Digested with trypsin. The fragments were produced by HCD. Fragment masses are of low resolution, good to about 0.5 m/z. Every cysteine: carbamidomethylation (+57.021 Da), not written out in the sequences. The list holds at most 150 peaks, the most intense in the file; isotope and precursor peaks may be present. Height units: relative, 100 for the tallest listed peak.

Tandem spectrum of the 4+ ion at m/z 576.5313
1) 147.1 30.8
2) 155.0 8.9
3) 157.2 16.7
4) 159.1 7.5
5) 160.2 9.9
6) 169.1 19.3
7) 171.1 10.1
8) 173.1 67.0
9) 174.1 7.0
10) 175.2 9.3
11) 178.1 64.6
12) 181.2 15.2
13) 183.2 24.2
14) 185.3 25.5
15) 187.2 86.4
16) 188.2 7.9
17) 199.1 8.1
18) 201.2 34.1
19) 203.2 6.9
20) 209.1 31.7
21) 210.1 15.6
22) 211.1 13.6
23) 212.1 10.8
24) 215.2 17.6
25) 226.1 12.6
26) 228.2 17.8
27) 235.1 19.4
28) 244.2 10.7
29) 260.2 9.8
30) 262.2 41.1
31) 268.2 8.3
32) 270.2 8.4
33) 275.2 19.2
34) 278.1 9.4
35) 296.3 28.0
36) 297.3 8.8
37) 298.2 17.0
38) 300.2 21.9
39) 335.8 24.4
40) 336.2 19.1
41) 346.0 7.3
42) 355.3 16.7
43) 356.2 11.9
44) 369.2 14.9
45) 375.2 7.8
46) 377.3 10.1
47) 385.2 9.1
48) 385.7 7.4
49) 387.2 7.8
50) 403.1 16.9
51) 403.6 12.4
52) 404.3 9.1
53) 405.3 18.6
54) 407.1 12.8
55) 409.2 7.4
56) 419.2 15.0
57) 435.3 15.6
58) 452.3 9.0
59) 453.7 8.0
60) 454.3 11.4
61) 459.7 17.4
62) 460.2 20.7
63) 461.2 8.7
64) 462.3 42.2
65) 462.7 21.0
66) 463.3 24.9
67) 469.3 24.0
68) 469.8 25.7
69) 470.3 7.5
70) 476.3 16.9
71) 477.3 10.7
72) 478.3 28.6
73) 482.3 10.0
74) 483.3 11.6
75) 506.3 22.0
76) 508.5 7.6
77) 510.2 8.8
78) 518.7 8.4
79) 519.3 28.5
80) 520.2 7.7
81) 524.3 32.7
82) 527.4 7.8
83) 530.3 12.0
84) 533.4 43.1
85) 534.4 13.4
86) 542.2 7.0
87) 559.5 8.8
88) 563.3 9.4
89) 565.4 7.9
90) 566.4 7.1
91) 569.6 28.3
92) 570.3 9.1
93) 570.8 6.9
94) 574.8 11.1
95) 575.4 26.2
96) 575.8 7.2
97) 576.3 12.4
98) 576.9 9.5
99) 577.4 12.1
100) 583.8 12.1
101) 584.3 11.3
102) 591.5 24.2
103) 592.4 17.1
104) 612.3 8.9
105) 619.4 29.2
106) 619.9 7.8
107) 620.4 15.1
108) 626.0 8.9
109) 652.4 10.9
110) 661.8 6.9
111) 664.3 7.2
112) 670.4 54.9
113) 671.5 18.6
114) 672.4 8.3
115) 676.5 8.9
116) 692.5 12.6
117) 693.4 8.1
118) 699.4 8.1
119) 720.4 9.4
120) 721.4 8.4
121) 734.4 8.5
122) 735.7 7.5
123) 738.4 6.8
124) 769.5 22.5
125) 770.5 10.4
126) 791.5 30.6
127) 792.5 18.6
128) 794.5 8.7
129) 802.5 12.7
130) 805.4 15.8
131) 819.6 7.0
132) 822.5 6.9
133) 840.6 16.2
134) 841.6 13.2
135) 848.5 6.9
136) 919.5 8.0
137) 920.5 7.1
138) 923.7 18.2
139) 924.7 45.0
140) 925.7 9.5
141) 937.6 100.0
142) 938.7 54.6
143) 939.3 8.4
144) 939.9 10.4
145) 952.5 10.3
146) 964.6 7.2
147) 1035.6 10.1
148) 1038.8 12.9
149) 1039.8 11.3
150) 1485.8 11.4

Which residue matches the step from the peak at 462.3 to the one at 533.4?
The spacing comes out at 71.1. That corresponds to alanine (A), residue mass 71.0.

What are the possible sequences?
VTLACHHPSDFTPAVHASLDK
Estimated confidence: highly likely, 90%
Alternative assignments: -

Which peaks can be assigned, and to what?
{"147.1": "y1", "262.2": "y2", "375.2": "y3", "462.3": "y4", "533.4": "y5", "670.4": "y6", "769.5": "y7", "840.6": "y8", "937.6": "y9", "201.2": "b2", "819.6": "b7", "244.2": "y2-18", "652.4": "y6-18", "822.5": "y8-18", "919.5": "y9-18", "183.2": "b2-18", "296.3": "b3-18", "527.4": "b5-18", "173.1": "a2", "534.4": "y5+i", "671.5": "y6+i", "770.5": "y7+i", "938.7": "y9+i"}

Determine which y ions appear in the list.
y1, y2, y3, y4, y5, y6, y7, y8 and y9.

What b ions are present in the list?
b2 and b7.